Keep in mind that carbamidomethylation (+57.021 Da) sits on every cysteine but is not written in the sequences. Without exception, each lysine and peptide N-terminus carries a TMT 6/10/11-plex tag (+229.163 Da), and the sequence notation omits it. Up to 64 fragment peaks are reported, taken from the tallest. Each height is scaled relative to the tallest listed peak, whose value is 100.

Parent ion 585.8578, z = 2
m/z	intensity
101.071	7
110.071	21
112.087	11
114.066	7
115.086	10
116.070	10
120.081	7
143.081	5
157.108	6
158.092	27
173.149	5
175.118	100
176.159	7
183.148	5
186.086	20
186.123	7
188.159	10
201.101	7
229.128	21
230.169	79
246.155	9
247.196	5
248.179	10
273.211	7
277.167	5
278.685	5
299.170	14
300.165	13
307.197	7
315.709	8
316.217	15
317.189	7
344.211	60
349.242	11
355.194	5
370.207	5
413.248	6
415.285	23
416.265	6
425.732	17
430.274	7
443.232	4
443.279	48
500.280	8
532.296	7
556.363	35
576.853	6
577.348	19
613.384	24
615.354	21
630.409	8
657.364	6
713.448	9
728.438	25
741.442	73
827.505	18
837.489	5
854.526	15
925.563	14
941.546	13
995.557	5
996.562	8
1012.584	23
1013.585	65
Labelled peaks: y1 at 175.118, y2 at 246.155, y3 at 317.189, y4 at 430.274, y6 at 615.354, y7 at 728.438, y8 at 827.505, b1 at 344.211, b2 at 443.279, b3 at 556.363, b4 at 613.384, b5 at 741.442, b6 at 854.526, b7 at 925.563, y1-H2O at 157.108, y1-NH3 at 158.092, y2-NH3 at 229.128, y3-NH3 at 300.165, y4-NH3 at 413.248, a1 at 316.217, a2 at 415.285, a5 at 713.448, p-H2O++ at 576.853, p-NH3++ at 577.348, int AA-CO at 115.086, int AA at 143.081, int GQ at 186.086, int LGQ at 299.170, int GQLA at 370.207, immonium Q at 101.071, immonium R-NH3 at 112.087, intact tag at 230.169
Assignment: NVLGQLAAR
Match probability: 99%
Elemental formula: C48[13C]4H92N15[15N]O14; Theoretical neutral mass: 1169.7083 Da; Mass error: -6.2 ppm; Cleavages seen: 8 of 8; From protein: ATP-dependent RNA helicase DHX58 (Dhx58, Q99J87); Species: Mus musculus; Measured neutral mass: 1169.701 Da

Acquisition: organism=Mus musculus. Recorded for this sample: material: CD4+ T cell blasts; extract: streptavidin affinity purification; mixed: p110δ-AviTag vs control pull-down, unstimulated vs TCR-stimulated. Cleavage enzyme: trypsin. Mass spectrometer: Q Exactive Plus. Fragmentation method: HCD.